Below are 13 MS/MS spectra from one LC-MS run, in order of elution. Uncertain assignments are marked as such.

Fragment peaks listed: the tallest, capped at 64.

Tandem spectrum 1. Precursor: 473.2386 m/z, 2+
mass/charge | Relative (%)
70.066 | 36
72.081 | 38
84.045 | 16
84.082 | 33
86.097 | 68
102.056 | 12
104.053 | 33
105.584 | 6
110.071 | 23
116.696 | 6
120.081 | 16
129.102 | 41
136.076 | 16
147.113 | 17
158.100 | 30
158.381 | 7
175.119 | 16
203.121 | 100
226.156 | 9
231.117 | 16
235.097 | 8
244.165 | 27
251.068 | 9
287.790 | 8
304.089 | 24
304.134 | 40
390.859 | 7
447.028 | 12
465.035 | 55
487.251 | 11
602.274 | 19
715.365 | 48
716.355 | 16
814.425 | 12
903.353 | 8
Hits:
1. MVLDENPK - very strong
Error: -1.1 ppm | Cleavages seen: 6 of 7
Marked peaks: 147.113 -> y1; 244.165 -> y2; 487.251 -> y4; 602.274 -> y5; 715.365 -> y6; 814.425 -> y7; 231.117 -> b2; 129.102 -> y1-H2O; 226.156 -> y2-H2O; 203.121 -> a2; 70.066 -> imm. P; 72.081 -> imm. V; 84.045 -> imm. E-H2O; 84.082 -> imm. K-NH3; 86.097 -> imm. L/I; 102.056 -> imm. E; 104.053 -> imm. M

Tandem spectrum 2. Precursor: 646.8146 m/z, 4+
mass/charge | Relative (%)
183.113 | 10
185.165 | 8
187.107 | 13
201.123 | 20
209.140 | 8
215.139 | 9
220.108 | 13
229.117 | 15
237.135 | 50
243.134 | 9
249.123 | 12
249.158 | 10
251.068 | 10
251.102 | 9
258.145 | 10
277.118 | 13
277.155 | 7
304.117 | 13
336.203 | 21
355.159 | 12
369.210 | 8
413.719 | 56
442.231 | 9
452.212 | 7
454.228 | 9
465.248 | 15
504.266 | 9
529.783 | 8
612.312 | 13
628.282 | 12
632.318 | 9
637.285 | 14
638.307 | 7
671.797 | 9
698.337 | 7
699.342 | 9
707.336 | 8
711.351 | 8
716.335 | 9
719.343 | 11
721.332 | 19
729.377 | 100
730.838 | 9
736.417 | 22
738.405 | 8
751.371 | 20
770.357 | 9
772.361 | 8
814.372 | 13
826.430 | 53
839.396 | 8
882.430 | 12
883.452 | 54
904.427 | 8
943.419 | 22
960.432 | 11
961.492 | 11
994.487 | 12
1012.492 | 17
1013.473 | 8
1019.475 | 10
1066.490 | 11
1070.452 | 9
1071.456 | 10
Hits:
1. VHVEFSDEKDSVSLEGPPQEVEK - very strong
Error: -1.8 ppm | Cleavages seen: 14 of 22 | Protein match: K Homology domain-containing protein (PMEA_00017153, A0AAU9VSH4)
Marked peaks: 504.266 -> y4; 632.318 -> y5; 729.377 -> y6; 826.430 -> y7; 413.719 -> y7++; 883.452 -> y8; 442.231 -> y8++; 1012.492 -> y9; 707.336 -> y19+++; 237.135 -> b2; 336.203 -> b3; 465.248 -> b4; 612.312 -> b5; 699.342 -> b6; 814.372 -> b7; 943.419 -> b8; 637.285 -> b11++; 258.145 -> y2-H2O; 994.487 -> y9-H2O; 628.282 -> b11-H2O++; 721.332 -> b13-H2O++; 209.140 -> a2; 183.113 -> SL-H2O internal; 187.107 -> SV internal; 201.123 -> SL internal; 215.139 -> LE-CO internal; 229.117 -> VE internal; 243.134 -> LE internal; 249.123 -> EF-CO internal; 277.118 -> EF internal; 355.159 -> PQE internal; 452.212 -> PPQE internal; 454.228 -> PQEV internal

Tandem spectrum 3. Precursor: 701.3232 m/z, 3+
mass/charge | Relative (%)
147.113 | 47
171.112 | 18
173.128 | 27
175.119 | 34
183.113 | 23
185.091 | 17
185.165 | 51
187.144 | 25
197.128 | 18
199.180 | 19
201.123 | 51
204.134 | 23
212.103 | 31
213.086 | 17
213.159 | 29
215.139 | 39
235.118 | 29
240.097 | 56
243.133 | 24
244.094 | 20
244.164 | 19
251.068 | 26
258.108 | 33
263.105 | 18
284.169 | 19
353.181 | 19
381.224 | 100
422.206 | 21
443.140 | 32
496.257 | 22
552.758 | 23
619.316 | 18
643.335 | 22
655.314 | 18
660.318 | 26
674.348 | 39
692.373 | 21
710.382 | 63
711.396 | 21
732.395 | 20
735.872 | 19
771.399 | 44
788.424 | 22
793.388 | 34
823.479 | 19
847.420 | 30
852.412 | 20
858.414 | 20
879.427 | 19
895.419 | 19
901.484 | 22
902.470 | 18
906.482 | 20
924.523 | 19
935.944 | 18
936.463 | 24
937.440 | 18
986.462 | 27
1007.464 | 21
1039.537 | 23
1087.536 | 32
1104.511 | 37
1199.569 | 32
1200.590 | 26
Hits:
1. EQLSAMDQC[Carbamidomethyl]DTITIDPHK - very strong
Error: +1.0 ppm | Cleavages seen: 9 of 17
Marked peaks: 147.113 -> y1; 284.169 -> y2; 381.224 -> y3; 496.257 -> y4; 710.382 -> y6; 924.523 -> y8; 1039.537 -> y9; 1199.569 -> y10; 258.108 -> b2; 692.373 -> y6-H2O; 655.314 -> y11-H2O++; 240.097 -> b2-H2O; 353.181 -> b3-H2O

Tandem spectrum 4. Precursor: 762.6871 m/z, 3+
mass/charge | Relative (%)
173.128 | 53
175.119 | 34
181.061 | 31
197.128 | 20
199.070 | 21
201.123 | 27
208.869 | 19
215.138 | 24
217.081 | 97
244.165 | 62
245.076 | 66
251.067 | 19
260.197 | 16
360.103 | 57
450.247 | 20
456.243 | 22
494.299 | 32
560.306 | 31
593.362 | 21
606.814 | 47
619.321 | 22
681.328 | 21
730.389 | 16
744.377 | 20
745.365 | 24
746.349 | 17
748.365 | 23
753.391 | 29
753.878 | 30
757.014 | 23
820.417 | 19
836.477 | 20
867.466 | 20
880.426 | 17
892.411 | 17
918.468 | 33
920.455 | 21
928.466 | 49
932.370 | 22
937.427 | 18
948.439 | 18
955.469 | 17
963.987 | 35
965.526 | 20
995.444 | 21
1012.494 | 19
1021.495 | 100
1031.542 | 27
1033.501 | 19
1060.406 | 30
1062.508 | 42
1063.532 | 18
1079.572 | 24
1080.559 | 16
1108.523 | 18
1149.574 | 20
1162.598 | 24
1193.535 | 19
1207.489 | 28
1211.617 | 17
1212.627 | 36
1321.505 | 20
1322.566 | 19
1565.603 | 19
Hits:
1. DEDASEREQFNEDKVSFLK - very strong
Error: -2.3 ppm | Cleavages seen: 13 of 18
Marked peaks: 260.197 -> y2; 494.299 -> y4; 593.362 -> y5; 836.477 -> y7; 965.526 -> y8; 1079.572 -> y9; 820.417 -> y13++; 928.466 -> y15++; 963.987 -> y16++; 1021.495 -> y17++; 681.328 -> y17+++; 245.076 -> b2; 360.103 -> b3; 932.370 -> b8; 1060.406 -> b9; 1207.489 -> b10; 1321.505 -> b11; 1565.603 -> b13; 955.469 -> y16-NH3++; 1012.494 -> y17-H2O++; 217.081 -> a2; 757.014 -> parent-NH3+++
Likely co-fragmented peptide: SIEC[Carbamidomethyl]DGLEWQASK (2+), giving 201.123 -> b2; 619.321 -> y5; 748.365 -> y6; 918.468 -> y8; 1033.501 -> y9; 1322.566 -> y11

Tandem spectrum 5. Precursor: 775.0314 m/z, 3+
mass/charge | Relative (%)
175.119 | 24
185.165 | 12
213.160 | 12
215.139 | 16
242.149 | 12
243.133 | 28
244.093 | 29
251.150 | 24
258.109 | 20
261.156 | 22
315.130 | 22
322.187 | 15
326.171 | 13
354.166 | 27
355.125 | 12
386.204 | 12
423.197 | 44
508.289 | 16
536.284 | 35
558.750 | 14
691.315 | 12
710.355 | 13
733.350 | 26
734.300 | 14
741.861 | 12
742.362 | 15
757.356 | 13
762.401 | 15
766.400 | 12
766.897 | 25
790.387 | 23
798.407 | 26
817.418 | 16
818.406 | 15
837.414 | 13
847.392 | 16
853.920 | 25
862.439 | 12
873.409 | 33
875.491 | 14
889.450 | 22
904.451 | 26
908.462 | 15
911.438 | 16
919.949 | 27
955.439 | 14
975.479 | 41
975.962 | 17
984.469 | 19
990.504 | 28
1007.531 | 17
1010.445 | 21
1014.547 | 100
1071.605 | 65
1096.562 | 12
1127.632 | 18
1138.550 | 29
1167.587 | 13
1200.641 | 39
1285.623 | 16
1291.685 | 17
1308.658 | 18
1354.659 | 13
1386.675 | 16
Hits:
1. AGADVM[Oxidation]QTFTFYASDDKLGNR - strong
Error: +5.9 ppm | Cleavages seen: 9 of 20 | Protein match: Hcy-binding domain-containing protein (pdam_00017049, A0A3M6TR29)
Marked peaks: 175.119 -> y1; 817.418 -> y7; 904.451 -> y8; 975.479 -> y9; 1138.550 -> y10; 1285.623 -> y11; 1386.675 -> y12; 955.439 -> y16++; 315.130 -> b4; 873.409 -> y15-NH3++

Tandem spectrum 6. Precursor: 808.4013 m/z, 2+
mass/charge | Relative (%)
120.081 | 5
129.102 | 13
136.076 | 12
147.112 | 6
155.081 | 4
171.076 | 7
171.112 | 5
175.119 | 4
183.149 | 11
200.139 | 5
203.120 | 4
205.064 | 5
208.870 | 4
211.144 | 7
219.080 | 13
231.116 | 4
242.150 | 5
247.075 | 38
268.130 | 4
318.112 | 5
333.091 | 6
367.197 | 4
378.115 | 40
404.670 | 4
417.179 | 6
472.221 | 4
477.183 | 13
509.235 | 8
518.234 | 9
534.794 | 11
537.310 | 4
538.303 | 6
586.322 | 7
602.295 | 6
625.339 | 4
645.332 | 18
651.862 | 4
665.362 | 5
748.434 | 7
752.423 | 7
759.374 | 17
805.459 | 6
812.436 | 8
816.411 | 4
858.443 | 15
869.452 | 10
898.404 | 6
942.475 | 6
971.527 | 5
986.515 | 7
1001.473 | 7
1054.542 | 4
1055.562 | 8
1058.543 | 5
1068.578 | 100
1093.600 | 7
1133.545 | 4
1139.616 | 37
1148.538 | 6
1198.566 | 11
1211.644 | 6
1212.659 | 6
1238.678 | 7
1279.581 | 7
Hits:
1. DMMVAPIVNPGQTSR - very strong
Error: +1.4 ppm | Cleavages seen: 9 of 14 | Protein match: Alpha-glucosidase (PMEA_00015584, A0AAU9X268)
Marked peaks: 175.119 -> y1; 645.332 -> y6; 759.374 -> y7; 858.443 -> y8; 971.527 -> y9; 1068.578 -> y10; 534.794 -> y10++; 1139.616 -> y11; 1238.678 -> y12; 247.075 -> b2; 378.115 -> b3; 477.183 -> b4; 219.080 -> a2; 155.081 -> PG internal; 171.112 -> VA internal; 183.149 -> PI-CO internal; 203.120 -> MV-CO internal; 211.144 -> PI internal; 231.116 -> MV internal

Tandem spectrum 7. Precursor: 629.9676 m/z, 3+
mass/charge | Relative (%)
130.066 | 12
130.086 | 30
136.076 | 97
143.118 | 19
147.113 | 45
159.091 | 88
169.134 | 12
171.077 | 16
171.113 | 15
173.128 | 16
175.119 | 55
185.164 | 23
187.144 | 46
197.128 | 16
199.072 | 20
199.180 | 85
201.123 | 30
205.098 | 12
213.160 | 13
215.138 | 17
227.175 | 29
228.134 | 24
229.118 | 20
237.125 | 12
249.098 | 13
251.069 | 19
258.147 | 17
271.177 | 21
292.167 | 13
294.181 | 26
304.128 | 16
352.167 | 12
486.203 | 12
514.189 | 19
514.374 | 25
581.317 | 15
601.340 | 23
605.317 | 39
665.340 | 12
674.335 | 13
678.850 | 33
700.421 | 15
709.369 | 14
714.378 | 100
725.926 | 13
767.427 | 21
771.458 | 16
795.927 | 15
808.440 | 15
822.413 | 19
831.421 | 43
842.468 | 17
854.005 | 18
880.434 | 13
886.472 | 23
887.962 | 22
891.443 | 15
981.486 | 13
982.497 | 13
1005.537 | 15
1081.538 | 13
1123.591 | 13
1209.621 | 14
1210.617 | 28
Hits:
1. ESEWFGFYKPGQGVEK - strong
Error: -1.6 ppm | Cleavages seen: 6 of 15 | Protein match: Palmitoyl-protein thioesterase 1 (PMEA_00002915, A0AAU9WC20)
Marked peaks: 147.113 -> y1; 714.378 -> y7; 842.468 -> y8; 1005.537 -> y9; 1209.621 -> y11; 605.317 -> y11++; 678.850 -> y12++; 130.086 -> y1-NH3; 258.147 -> y2-H2O; 130.066 -> y2-NH3++; 199.072 -> b2-H2O; 514.189 -> b4-H2O; 352.167 -> FGF internal; 136.076 -> imm. Y; 159.091 -> imm. W

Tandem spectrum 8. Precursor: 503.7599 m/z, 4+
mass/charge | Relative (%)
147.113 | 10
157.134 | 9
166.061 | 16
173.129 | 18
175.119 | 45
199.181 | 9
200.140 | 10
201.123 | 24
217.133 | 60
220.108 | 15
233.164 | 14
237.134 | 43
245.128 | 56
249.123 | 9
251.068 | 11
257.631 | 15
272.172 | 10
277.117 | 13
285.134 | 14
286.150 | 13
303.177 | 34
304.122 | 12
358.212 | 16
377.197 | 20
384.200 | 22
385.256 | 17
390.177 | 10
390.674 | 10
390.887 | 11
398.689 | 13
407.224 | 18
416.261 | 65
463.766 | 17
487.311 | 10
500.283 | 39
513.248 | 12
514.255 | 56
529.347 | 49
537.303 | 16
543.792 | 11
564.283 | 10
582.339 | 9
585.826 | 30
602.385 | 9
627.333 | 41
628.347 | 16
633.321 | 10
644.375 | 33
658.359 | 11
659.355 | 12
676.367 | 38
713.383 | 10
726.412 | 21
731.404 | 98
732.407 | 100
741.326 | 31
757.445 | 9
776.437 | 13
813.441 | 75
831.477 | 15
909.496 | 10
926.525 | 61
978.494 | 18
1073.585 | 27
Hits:
1. VHFENNTPFLSVLHMAR - very strong
Error: +0.3 ppm | Cleavages seen: 13 of 16
Marked peaks: 175.119 -> y1; 377.197 -> y3; 514.255 -> y4; 257.631 -> y4++; 627.333 -> y5; 726.412 -> y6; 813.441 -> y7; 407.224 -> y7++; 926.525 -> y8; 463.766 -> y8++; 1073.585 -> y9; 537.303 -> y9++; 585.826 -> y10++; 390.887 -> y10+++; 237.134 -> b2; 384.200 -> b3; 513.248 -> b4; 741.326 -> b6; 909.496 -> y8-NH3; 358.212 -> PFL internal
Likely co-fragmented peptide: AKFESLVSDLIQR (3+), giving 200.140 -> b2; 303.177 -> y2; 416.261 -> y3; 529.347 -> y4; 644.375 -> y5; 676.367 -> b6; 731.404 -> y6

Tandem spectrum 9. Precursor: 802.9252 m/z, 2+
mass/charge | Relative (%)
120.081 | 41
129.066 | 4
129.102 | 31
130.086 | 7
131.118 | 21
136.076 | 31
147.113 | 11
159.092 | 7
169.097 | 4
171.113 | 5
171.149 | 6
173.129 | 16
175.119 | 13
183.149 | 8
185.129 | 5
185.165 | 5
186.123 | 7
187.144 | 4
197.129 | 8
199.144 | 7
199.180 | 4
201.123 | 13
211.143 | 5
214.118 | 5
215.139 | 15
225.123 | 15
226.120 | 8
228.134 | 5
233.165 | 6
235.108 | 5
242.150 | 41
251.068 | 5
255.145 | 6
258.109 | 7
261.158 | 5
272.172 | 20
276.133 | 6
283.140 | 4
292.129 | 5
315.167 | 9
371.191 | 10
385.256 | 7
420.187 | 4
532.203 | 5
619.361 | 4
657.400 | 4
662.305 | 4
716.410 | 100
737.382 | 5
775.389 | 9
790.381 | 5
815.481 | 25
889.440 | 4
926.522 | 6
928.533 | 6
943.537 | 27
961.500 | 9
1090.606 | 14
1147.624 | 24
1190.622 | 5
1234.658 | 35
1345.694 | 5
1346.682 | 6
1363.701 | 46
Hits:
1. LQESGFQVPSFLPR - very strong
Error: +0.0 ppm | Cleavages seen: 11 of 13
Marked peaks: 175.119 -> y1; 272.172 -> y2; 385.256 -> y3; 619.361 -> y5; 716.410 -> y6; 815.481 -> y7; 943.537 -> y8; 1090.606 -> y9; 1147.624 -> y10; 1234.658 -> y11; 1363.701 -> y12; 242.150 -> b2; 371.191 -> b3; 889.440 -> b8; 255.145 -> y2-NH3; 1345.694 -> y12-H2O; 1346.682 -> y12-NH3; 737.382 -> y13-H2O++; 225.123 -> b2-NH3; 183.149 -> LP-CO internal; 197.129 -> VP internal; 211.143 -> LP internal; 228.134 -> QV internal; 233.165 -> FL-CO internal; 235.108 -> SF internal; 258.109 -> QE internal; 261.158 -> FL internal; 276.133 -> FQ internal; 292.129 -> SGF internal; 420.187 -> SGFQ internal; 120.081 -> imm. F

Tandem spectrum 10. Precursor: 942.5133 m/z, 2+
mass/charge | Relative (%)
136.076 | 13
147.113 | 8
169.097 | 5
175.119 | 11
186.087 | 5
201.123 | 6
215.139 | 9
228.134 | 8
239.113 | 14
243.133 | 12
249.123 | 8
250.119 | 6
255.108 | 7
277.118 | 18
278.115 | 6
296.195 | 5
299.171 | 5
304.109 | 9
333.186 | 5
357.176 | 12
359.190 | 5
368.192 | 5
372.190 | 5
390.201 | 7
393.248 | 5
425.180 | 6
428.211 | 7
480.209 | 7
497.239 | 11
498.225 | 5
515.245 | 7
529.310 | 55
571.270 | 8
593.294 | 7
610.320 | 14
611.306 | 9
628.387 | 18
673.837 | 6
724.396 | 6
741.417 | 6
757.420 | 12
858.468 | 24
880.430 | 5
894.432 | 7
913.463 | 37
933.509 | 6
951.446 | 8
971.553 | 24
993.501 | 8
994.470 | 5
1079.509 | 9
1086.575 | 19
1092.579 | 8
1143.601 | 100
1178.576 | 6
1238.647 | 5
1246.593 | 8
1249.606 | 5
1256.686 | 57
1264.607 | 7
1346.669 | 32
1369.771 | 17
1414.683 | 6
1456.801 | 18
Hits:
1. LENASLLGDLTEVPVASR - strong
Error: +6.4 ppm | Cleavages seen: 13 of 17
Marked peaks: 175.119 -> y1; 333.186 -> y3; 529.310 -> y5; 757.420 -> y7; 858.468 -> y8; 971.553 -> y9; 1086.575 -> y10; 1143.601 -> y11; 1256.686 -> y12; 1369.771 -> y13; 1456.801 -> y14; 243.133 -> b2; 357.176 -> b3; 428.211 -> b4; 515.245 -> b5; 741.417 -> b7; 913.463 -> b9; 497.239 -> b5-H2O; 610.320 -> b6-H2O; 611.306 -> b6-NH3; 215.139 -> a2; 933.509 -> parent-H2O++; 186.087 -> NA internal; 201.123 -> SL internal; 296.195 -> VPV internal
Likely co-fragmented peptide: NYFAQIEQSAFNPASM[Oxidation]VPGIEASPDK (3+), giving 147.113 -> y1; 278.115 -> b2; 359.190 -> y3; 425.180 -> b3; 1246.593 -> y12; 1414.683 -> y14

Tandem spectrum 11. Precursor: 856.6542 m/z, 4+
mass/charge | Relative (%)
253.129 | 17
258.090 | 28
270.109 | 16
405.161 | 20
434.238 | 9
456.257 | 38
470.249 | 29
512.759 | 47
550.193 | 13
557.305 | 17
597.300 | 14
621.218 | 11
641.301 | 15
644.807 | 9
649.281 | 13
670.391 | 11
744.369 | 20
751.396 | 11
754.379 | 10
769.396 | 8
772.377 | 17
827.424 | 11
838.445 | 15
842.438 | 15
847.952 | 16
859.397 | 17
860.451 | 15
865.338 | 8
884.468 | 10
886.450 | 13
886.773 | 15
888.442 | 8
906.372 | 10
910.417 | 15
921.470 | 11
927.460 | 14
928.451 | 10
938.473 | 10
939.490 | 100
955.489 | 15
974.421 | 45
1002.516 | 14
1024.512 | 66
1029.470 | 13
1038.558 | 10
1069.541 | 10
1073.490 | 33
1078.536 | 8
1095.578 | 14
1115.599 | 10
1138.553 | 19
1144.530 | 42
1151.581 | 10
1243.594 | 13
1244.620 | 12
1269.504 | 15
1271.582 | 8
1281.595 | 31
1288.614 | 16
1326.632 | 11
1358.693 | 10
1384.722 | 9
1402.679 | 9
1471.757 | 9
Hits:
1. LVMPGGIDTHTHMQLPFM[Oxidation]GTVAVDDFYTGTR - moderate
2. LVMPGGIDTHTHM[Oxidation]QLPFMGTVAVDDFYTGTR - very weak
3. LVM[Oxidation]PGGIDTHTHMQLPFMGTVAVDDFYTGTR - very weak
These differ only in where the modification sits.
Marked peaks under the best match: 434.238 -> y4; 597.300 -> y5; 744.369 -> y6; 859.397 -> y7; 974.421 -> y8; 1073.490 -> y9; 1144.530 -> y10; 1243.594 -> y11; 938.473 -> b17++; 1326.632 -> y12-H2O

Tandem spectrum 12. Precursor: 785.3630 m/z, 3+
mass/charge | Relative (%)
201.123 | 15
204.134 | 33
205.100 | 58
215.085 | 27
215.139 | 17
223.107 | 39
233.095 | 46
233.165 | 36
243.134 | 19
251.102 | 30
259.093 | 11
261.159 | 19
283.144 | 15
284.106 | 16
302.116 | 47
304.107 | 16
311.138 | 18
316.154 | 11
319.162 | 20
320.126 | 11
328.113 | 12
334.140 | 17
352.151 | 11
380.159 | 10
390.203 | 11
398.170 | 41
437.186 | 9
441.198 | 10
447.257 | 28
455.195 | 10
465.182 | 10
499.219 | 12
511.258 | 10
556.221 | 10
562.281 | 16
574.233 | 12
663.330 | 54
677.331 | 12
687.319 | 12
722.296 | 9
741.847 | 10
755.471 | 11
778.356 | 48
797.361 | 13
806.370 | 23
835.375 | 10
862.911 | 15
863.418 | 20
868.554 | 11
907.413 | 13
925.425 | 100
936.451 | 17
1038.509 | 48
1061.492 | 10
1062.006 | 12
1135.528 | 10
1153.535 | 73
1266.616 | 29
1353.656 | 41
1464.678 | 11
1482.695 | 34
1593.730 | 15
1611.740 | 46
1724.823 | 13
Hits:
1. MTSYFIEESLDIFDTDKDGK - very strong
Error: +0.0 ppm | Cleavages seen: 17 of 19 | Protein match: Reticulocalbin-3 (PMEA_00018689, A0AAU9X7F0)
Marked peaks: 204.134 -> y2; 319.162 -> y3; 447.257 -> y4; 562.281 -> y5; 663.330 -> y6; 778.356 -> y7; 925.425 -> y8; 1038.509 -> y9; 1153.535 -> y10; 1266.616 -> y11; 1353.656 -> y12; 677.331 -> y12++; 1482.695 -> y13; 741.847 -> y13++; 1611.740 -> y14; 806.370 -> y14++; 1724.823 -> y15; 862.911 -> y15++; 936.451 -> y16++; 1061.492 -> y18++; 233.095 -> b2; 320.126 -> b3; 907.413 -> y8-H2O; 1135.528 -> y10-H2O; 1464.678 -> y13-H2O; 1593.730 -> y14-H2O; 797.361 -> y14-H2O++; 215.085 -> b2-H2O; 302.116 -> b3-H2O; 465.182 -> b4-H2O; 205.100 -> a2; 201.123 -> SL internal; 215.139 -> IE-CO internal; 223.107 -> SY-CO internal; 233.165 -> FI-CO internal; 243.134 -> IE internal; 251.102 -> SY internal; 259.093 -> EE internal; 261.159 -> FI internal; 283.144 -> YF-CO internal; 311.138 -> YF internal; 334.140 -> TSY-H2O internal; 352.151 -> TSY internal; 380.159 -> SYF-H2O internal; 390.203 -> FIE internal; 398.170 -> SYF internal; 499.219 -> TSYF internal; 511.258 -> SYFI internal; 863.418 -> y15++ isotope

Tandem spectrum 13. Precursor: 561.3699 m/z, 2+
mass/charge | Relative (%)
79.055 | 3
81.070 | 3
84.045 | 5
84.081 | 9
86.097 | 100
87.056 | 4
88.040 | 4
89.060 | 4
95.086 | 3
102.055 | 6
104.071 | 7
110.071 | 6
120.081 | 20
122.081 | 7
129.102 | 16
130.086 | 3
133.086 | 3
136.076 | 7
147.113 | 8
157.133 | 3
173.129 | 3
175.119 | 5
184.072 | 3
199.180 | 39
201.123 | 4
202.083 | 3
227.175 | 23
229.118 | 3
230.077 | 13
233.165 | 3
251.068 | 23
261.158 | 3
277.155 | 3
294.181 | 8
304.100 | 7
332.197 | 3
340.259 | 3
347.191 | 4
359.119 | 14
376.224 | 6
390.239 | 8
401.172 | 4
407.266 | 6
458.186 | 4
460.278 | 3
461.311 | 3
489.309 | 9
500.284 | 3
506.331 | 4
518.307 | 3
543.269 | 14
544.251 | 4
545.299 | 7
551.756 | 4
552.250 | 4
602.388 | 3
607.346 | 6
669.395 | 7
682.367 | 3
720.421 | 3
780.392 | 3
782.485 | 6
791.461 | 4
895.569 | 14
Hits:
1. IILLYVIFK - very strong
Error: -0.7 ppm | Cleavages seen: 7 of 8
Marked peaks: 147.113 -> y1; 294.181 -> y2; 407.266 -> y3; 506.331 -> y4; 669.395 -> y5; 782.485 -> y6; 895.569 -> y7; 227.175 -> b2; 340.259 -> b3; 129.102 -> y1-H2O; 130.086 -> y1-NH3; 277.155 -> y2-NH3; 390.239 -> y3-NH3; 489.309 -> y4-NH3; 199.180 -> a2; 233.165 -> IF-CO internal; 261.158 -> IF internal; 376.224 -> LYV internal; 84.081 -> imm. K-NH3; 86.097 -> imm. L/I; 120.081 -> imm. F; 136.076 -> imm. Y

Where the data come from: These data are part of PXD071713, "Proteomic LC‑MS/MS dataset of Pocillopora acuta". Sample source (organism): Pocillopora acuta. Conditions of this sample: material: whole larvae (pool of 10); time: stage 4 settler. Proteins were subjected to digestion with trypsin. Tandem mass spectra were obtained on Q Exactive HF by means of HCD fragmentation.